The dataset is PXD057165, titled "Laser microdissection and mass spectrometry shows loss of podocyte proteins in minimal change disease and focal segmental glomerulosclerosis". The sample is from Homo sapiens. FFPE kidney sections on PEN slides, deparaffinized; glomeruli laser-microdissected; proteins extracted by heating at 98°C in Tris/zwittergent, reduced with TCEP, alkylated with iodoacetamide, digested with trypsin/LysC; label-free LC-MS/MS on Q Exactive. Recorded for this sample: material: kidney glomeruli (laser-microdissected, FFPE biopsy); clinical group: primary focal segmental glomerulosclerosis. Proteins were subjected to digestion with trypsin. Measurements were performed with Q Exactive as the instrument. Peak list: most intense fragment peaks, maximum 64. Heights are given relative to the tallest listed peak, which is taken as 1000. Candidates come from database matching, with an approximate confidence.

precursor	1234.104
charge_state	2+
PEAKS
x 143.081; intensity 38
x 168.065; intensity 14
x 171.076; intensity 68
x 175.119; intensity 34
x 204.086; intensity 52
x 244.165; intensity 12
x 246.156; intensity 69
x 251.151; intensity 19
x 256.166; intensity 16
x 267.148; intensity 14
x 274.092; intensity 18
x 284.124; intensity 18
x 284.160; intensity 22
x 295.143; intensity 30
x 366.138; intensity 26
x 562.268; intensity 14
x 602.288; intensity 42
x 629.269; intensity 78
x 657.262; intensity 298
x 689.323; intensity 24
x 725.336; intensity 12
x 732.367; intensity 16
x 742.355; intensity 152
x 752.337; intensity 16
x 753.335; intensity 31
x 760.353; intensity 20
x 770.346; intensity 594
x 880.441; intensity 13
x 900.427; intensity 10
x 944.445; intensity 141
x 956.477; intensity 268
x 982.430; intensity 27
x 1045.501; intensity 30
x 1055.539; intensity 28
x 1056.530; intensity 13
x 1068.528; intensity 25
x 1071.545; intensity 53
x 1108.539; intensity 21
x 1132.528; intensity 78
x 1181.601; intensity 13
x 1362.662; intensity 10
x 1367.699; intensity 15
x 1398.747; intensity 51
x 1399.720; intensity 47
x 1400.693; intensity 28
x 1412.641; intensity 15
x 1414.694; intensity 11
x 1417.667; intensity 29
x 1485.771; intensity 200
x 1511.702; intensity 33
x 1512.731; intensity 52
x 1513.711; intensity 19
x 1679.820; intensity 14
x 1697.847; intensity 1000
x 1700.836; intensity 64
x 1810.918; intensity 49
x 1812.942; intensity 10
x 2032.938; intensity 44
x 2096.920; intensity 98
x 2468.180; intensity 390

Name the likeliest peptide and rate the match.
#1 FNEEHIPDSPFVVPVASPSGDAR - 99%

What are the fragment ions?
[(1697.847, "y17"), (770.346, "b6"), (657.262, "b5"), (956.477, "y10"), (1485.771, "y15"), (742.355, "y8-H2O"), (629.269, "a5"), (246.156, "y2"), (1398.747, "y14"), (1810.918, "y18"), (2032.938, "b19-NH3"), (602.288, "y6"), (175.119, "y1"), (1511.702, "b13"), (1045.501, "b20-NH3(2+)"), (1055.539, "y11"), (982.430, "b8"), (689.323, "y7"), (760.353, "y8"), (251.151, "internal-HI"), (752.337, "b6-H2O"), (1412.641, "b12"), (1679.820, "y17-H2O")]

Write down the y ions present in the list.
y1, y2, y6, y7, y8, y10, y11, y14, y15, y17 and y18.

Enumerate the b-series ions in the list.
b5, b6, b8, b12 and b13.

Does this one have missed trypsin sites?
None present.

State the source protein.
Filamin-A (FLNA, P21333), residues 2311 to 2333.